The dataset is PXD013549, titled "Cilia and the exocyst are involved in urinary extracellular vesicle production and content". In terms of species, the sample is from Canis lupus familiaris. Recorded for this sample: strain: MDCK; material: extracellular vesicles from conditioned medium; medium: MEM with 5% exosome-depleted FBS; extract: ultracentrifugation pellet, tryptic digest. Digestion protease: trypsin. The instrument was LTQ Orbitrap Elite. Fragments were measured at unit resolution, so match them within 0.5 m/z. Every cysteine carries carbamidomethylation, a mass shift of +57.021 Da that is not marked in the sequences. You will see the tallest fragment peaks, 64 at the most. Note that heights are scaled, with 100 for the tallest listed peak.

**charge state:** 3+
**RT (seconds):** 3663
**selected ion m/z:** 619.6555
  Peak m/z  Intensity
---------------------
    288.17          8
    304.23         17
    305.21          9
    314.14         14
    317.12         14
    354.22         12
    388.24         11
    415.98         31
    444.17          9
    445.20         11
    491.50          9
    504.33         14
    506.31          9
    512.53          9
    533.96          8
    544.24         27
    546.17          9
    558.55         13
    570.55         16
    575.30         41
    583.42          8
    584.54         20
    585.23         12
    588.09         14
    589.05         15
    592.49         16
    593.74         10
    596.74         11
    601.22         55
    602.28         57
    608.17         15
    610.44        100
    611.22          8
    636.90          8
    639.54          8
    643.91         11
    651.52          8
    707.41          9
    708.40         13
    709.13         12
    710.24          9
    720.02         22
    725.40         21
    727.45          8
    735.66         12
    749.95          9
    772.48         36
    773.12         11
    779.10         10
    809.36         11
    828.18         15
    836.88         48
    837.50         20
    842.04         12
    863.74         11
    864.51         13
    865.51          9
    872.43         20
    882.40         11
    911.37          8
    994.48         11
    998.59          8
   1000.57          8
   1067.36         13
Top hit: IAEQERTQEDLQQLR
Match confidence: confident, 99%
Monoisotopic mass: 1855.9388 Da
Precursor mass error: +3.2 ppm
Intensity explained: 27%
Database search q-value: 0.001
Protein match: Actin cross-linking family 7 (MACF1, A0A8C0TGK1)
Position in protein: 1241-1255
Organism: Canis lupus
Stretches of unproven order: T7-D10
Peak assignments:
288.17  y2 +LR
415.98  y3 +Q
544.24  y4 +Q
643.91  y10²⁺
708.40  y11²⁺ +E
836.88  y13²⁺ +EQ
872.43  y14²⁺ +A
314.14  b3 +IAE
727.45  b6 +QER
601.22  b10²⁺
842.04  b14²⁺
772.48  y6 or y12²⁺